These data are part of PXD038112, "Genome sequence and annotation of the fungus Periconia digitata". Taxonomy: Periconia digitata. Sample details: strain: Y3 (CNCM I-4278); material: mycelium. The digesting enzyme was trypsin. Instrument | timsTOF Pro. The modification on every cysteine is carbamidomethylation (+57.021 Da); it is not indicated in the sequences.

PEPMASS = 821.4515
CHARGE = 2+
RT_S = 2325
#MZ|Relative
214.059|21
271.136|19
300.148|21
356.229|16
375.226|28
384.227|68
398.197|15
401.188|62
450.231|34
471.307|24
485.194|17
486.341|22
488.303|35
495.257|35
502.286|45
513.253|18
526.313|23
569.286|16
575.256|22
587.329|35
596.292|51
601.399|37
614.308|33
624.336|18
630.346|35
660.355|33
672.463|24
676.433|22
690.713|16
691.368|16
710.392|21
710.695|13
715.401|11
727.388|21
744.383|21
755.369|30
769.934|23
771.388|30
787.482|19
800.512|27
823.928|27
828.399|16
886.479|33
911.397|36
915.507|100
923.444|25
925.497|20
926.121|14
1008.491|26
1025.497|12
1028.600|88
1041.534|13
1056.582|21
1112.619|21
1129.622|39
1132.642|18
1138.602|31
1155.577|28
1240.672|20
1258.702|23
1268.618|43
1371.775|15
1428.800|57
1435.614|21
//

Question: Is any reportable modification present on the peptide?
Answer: No.

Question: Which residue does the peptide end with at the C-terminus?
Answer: Lysine [K].

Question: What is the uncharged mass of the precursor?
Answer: Multiplying (m/z − 1.00728) by 2 gives a neutral mass of 1640.888 Da.

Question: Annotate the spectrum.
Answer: 375.226 is y(3) +DIK | 488.303 is y(4) +L | 601.399 is y(5) +I | 915.507 is y(8) +DQA | 1028.600 is y(9) +L | 1258.702 is y(11) +ET | 1371.775 is y(12) +I | 1428.800 is y(13) +G | 271.136 is b(3) +NVG | 384.227 is b(4) +I | 614.308 is b(6) +ET | 727.388 is b(7) +L | 1041.534 is b(10) +DQA | 1112.619 is y(10)-NH3 | 1240.672 is y(11)-H2O | 495.257 is b(5)-H2O | 596.292 is b(6)-H2O | 356.229 is a(4)

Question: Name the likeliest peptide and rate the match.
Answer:
1) NVGIETLDQAILDIK	firm

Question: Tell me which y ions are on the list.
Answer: y3, y4, y5, y8, y9, y11, y12 and y13.

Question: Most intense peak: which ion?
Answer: The signal at m/z 915.507 is annotated y(8): the last 8 residues (DQAILDIK), charge 1+.

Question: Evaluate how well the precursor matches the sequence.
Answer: The calculated m/z equals 821.4565; accordingly, the error equals -6.1 ppm.